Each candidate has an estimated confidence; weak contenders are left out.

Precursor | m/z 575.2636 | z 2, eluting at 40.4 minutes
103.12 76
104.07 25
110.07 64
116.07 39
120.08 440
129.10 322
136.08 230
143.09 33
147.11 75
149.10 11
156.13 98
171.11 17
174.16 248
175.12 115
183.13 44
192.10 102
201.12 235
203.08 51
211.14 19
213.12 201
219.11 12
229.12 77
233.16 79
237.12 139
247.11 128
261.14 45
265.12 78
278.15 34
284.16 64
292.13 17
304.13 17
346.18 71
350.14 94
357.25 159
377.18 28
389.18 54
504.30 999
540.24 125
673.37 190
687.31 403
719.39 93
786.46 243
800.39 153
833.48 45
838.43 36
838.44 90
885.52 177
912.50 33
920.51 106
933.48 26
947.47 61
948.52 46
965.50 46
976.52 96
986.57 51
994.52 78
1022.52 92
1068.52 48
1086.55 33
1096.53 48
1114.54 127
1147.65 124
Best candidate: SDFIFYSDR
Match probability: 0.99
Lower-ranked matches: none close
PTMs: none
Formula: C53H72N12O17
Precursor mass error: -1.0 ppm
Cleavages seen: 6 of 8
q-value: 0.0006
Observed mass: 1148.513 Da
Order taken from the database: S1-D2, S7-D8
Fragment assignments: {"175.12": "y1", "377.18": "y3", "540.24": "y4", "687.31": "y5", "800.39": "y6", "947.47": "y7", "350.14": "b3", "120.08": "immonium F", "136.08": "immonium Y"}

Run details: The enzyme used for digestion was trypsin.